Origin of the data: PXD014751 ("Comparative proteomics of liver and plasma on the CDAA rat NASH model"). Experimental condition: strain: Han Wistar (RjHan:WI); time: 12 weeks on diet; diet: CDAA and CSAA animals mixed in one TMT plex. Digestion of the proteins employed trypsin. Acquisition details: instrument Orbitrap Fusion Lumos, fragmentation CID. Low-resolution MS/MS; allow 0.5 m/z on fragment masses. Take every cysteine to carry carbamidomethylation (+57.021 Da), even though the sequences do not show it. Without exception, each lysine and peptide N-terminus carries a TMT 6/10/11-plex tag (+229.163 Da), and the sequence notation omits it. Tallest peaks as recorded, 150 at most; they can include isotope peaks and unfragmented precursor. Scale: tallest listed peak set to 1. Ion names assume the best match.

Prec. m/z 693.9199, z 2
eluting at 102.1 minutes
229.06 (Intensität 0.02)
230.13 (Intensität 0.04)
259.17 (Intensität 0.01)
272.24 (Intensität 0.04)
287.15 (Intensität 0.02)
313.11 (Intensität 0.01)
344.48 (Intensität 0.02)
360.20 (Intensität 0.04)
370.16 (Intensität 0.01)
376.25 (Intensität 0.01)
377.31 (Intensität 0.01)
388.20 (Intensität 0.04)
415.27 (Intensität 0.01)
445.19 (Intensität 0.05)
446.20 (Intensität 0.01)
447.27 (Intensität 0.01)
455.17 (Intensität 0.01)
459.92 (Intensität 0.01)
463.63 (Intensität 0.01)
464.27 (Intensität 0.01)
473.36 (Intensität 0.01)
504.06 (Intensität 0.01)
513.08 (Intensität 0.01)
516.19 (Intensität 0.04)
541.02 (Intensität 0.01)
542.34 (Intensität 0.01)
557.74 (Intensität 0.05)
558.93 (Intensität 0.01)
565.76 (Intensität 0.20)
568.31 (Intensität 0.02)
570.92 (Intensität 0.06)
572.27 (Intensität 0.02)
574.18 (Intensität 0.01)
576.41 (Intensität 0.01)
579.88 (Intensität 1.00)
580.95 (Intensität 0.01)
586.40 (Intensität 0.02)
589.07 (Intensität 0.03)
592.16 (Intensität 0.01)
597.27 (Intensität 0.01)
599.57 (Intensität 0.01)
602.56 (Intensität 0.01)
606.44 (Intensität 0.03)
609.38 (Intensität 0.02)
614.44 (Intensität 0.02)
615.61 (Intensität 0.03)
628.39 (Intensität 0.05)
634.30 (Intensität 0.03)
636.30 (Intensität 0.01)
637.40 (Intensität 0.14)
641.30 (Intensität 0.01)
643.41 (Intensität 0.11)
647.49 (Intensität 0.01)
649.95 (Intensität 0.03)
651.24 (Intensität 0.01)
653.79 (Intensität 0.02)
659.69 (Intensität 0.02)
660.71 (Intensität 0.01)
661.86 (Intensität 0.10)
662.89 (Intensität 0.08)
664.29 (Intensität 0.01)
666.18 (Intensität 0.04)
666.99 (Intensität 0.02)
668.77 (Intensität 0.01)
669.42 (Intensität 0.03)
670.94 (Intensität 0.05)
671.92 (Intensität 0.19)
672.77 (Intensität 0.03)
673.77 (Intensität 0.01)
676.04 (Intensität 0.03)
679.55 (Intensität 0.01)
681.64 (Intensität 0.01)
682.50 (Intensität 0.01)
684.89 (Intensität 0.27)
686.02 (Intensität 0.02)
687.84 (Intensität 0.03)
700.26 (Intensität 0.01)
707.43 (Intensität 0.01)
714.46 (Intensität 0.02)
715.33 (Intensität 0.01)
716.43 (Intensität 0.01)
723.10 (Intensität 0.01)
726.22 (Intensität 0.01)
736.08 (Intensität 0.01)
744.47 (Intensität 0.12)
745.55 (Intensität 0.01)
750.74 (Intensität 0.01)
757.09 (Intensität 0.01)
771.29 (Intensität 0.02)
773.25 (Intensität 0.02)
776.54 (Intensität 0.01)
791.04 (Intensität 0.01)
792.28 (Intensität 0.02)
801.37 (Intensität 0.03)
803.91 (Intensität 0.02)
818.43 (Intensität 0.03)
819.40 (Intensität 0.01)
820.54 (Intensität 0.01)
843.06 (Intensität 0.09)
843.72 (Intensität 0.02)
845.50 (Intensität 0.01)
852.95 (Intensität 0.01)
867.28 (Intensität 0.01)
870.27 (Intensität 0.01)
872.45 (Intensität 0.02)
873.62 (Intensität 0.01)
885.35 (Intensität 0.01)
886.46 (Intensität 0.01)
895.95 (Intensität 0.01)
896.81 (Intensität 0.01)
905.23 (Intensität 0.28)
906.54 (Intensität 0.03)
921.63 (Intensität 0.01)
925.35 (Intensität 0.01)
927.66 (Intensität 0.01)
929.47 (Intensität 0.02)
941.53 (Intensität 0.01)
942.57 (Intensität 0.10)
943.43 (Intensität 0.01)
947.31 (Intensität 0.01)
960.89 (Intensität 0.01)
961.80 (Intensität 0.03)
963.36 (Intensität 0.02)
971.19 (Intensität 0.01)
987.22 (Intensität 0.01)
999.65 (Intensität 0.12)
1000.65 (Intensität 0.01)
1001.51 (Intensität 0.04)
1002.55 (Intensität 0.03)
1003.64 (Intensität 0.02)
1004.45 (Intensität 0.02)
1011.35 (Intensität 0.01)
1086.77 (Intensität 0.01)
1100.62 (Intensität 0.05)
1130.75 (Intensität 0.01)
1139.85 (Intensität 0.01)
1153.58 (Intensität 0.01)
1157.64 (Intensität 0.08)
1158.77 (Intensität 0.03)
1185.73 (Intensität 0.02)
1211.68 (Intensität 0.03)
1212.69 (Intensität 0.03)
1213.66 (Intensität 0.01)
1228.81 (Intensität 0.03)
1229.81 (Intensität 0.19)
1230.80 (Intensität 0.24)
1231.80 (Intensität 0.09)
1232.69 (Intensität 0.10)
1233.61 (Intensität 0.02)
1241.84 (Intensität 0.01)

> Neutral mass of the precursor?
1385.825 Da, where the mass equals 2 times (m/z − 1.00728).

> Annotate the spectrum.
[(643.41, "y4"), (744.47, "y5"), (942.57, "y7"), (999.65, "y8"), (1100.62, "y9"), (287.15, "b1"), (388.20, "b2"), (445.19, "b3"), (801.37, "b7"), (579.88, "b8^2"), (360.20, "a2"), (684.89, "parent-18^2"), (446.20, "b3 iso1"), (745.55, "y5 iso1"), (943.43, "y7 iso1"), (1000.65, "y8 iso1")]

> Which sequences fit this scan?
GTGPTTGKPL (confidence 99%)

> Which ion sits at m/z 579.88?
m/z 579.88 is b8^2: the first 8 residues (GTGPTTGK), charge 2+.

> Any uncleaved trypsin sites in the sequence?
Count: 0.

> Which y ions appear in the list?
y4, y5, y7, y8 and y9.